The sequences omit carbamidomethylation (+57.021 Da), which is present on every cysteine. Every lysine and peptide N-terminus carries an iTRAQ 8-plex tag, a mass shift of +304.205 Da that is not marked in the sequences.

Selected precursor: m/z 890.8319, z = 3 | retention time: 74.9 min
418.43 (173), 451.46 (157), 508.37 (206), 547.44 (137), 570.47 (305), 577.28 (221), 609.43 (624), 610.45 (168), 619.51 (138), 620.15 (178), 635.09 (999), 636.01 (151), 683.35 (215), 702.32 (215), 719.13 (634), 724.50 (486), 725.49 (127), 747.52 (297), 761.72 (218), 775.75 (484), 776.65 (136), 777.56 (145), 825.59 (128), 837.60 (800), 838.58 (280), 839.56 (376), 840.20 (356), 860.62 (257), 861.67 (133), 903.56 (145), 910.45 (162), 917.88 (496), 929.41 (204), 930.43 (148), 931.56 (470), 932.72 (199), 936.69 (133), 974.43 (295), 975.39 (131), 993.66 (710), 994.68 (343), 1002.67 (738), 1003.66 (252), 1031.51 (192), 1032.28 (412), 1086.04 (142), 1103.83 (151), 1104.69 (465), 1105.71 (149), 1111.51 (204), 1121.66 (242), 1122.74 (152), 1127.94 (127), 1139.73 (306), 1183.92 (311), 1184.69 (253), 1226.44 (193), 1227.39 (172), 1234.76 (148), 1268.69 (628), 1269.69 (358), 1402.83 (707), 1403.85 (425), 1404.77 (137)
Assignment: LEAELAAHEPAIQGVLDTGK, probability 0.99
Mods: only the fixed ones | Molecular formula: C104[13C]14H196N30[15N]2O37 | Theoretical neutral mass: 2669.4850 Da | Matched intensity: 72% | Backbone bonds with an ion: 18 of 19 | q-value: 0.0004 | Residues whose order the peaks leave open: A3-E4
Interpreted peaks: 635.09 = b9++, 837.60 = y5, 1002.67 = b7, 993.66 = y7, 1402.83 = y11, 719.13 = b11++, 1268.69 = b9, 609.43 = y3, 917.88 = b15++, 724.50 = y4, 775.75 = b12++, 931.56 = b6, 1403.85 = y11 M+1, 839.56 = b13++, 1269.69 = b9 M+1, 994.68 = y7 M+1, 1139.73 = b8, 570.47 = b8++, 747.52 = b4, 974.43 = b16++, 838.58 = y5 M+1, 860.62 = b5, 1003.66 = b7 M+1, 1121.66 = y8 or b8-H2O, 702.32 = y11++, 683.35 = b10++, 508.37 = y2, 932.72 = b6 M+1, 1031.51 = b17++, 418.43 = b1, 610.45 = y3 M+1, 451.46 = y1, 1234.76 = y9, 547.44 = b2, 936.69 = y6, 861.67 = b5 M+1, 725.49 = y4 M+1

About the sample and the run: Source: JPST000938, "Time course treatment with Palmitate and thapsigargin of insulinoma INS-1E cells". The material is from Rattus rattus. The sample: material: INS-1E insulinoma cells; strain: INS-1E. The protein sample was treated with trypsin for digestion. Spectra were recorded on LTQ Orbitrap Velos using CID fragmentation. Fragment tolerance: 0.5 m/z.